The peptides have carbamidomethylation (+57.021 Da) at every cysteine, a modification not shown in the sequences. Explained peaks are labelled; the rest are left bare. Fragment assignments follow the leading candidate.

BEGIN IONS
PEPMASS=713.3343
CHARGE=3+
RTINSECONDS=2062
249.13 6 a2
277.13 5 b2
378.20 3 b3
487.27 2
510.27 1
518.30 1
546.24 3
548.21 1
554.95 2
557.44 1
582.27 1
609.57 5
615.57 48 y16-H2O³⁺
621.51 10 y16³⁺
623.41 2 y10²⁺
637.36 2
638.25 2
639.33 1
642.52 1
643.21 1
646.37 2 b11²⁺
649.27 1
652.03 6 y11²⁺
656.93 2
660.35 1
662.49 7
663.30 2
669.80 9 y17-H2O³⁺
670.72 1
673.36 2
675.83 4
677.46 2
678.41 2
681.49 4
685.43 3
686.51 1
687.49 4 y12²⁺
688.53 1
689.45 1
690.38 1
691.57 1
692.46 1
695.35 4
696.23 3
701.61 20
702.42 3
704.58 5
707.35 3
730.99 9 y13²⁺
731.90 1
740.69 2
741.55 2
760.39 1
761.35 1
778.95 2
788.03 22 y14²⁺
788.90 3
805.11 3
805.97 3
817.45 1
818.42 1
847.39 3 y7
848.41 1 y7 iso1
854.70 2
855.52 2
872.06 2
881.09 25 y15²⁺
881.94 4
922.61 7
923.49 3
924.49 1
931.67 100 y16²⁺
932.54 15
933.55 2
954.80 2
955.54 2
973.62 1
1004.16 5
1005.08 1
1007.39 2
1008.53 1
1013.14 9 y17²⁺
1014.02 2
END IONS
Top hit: IYTWNSAGHTCSSWNVVR
Assignment confidence: high, 99%
Molecular formula: C94H136N28O28S
Error: +0.5 ppm
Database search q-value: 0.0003
Neutral mass: 2136.981 Da

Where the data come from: Sample details: run type: standard; material: synthetic tryptic peptide pool. Spectra were recorded on Orbitrap Fusion ETD using CID fragmentation. Low-resolution MS/MS; allow 0.5 m/z on fragment masses. No biological sample was used; the peptides were synthesised.